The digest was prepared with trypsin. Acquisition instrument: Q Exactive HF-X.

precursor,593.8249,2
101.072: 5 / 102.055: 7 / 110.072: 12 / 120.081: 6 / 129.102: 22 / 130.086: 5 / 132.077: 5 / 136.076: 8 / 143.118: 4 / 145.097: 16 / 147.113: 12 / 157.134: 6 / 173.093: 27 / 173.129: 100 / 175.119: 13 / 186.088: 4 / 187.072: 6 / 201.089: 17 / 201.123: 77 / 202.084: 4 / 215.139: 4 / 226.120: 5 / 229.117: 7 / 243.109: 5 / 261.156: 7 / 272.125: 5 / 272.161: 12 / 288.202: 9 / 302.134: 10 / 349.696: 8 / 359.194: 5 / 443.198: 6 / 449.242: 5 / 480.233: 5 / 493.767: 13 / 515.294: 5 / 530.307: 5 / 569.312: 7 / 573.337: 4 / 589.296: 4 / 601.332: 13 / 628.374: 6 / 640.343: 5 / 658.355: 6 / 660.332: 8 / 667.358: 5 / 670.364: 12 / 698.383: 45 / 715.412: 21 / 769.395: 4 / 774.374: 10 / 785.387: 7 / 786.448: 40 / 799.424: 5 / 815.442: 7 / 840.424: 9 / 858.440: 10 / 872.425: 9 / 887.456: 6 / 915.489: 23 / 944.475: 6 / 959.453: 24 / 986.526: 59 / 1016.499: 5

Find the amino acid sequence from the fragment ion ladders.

The precursor sits at m/z 593.8249 with charge 2+, so the neutral mass is 1185.635 Da.

y ladder, starting at 19.018 for water plus a proton, read from the C-terminus:
y1 147.113: +128.095 = K
y3 359.194: +212.081 = perhaps D + P (order unknown)
y4 515.294: +156.100 = R
y5 628.374: +113.080 = L/I
y6 715.412: +87.038 = S
y7 786.448: +71.036 = A
y8 915.489: +129.041 = E
y9 986.526: +71.037 = A
Subtracting the last y ion from MH+: 200.12 = perhaps L/I + S, or T + V (order unknown)

b ladder (N-terminus first), start = proton (1.007):
b2 201.123: +200.116 = perhaps L/I + S, or T + V (order unknown)
b3 272.161: +71.038 = A

Together the steps give <200.116>AEASLR<212.081>K, with each open stretch written as its mass. Each L may be isoleucine.

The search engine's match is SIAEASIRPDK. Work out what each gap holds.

200.116 = SI (calculated 200.116)
212.081 = PD (calculated 212.080)
Total: 1185.635 Da calculated, 1185.635 Da from the precursor.

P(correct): 0.99
Labelled peaks: 147.113 y1; 359.194 y3; 515.294 y4; 628.374 y5; 715.412 y6; 786.448 y7; 915.489 y8; 986.526 y9; 493.767 y9 2+; 201.123 b2; 272.161 b3; 129.102 y1-H2O; 130.086 y1-NH3; 698.383 y6-NH3; 349.696 y6-NH3 2+; 449.242 y8-H2O 2+; 173.129 a2; 173.093 internal-AE-CO; 201.089 internal-AE; 272.125 internal-AEA; 102.055 imm E